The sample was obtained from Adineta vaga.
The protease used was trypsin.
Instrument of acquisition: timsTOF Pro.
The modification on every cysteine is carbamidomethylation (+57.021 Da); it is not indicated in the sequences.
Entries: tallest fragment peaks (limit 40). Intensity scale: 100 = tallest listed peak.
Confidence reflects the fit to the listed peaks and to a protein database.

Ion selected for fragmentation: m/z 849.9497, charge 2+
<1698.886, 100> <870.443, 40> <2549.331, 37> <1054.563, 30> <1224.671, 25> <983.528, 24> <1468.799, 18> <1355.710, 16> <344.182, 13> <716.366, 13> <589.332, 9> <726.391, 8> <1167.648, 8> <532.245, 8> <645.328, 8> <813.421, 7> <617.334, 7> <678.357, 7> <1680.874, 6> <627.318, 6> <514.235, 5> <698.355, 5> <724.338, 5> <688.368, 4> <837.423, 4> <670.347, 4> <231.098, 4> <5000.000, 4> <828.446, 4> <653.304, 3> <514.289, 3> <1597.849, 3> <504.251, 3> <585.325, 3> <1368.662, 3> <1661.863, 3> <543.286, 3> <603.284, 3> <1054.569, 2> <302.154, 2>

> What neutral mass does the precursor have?
That works out to 1697.885 Da: (m/z − 1.00728) × 2.

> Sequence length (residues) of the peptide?
Its length is 17 residues.

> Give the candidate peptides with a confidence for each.
TELMGLAIGSHGSNIAK
Match confidence: 0.99

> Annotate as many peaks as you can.
  231.098 b2
  302.154 internal LMG
  344.182 b3
  504.251 a5
  514.235 b5-H2O
  532.245 b5
  589.332 y6
  617.334 a6
  627.318 b6-H2O
  645.328 b6
  678.357 y14(2+)
  688.368 a7
  698.355 b7-H2O
  716.366 b7
  726.391 y7
  813.421 y8
  870.443 y9
  983.528 y10
  1054.563 y11
  1167.648 y12
  1224.671 y13
  1355.710 y14
  1368.662 b14
  1468.799 y15
  1597.849 y16
  1698.886 precursor

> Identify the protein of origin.
Agenet-like domain-containing protein (EDS130_LOCUS18215, A0A816DED6, Adineta ricciae), residues 232 to 248 (not unique: other genes encoding it, 1).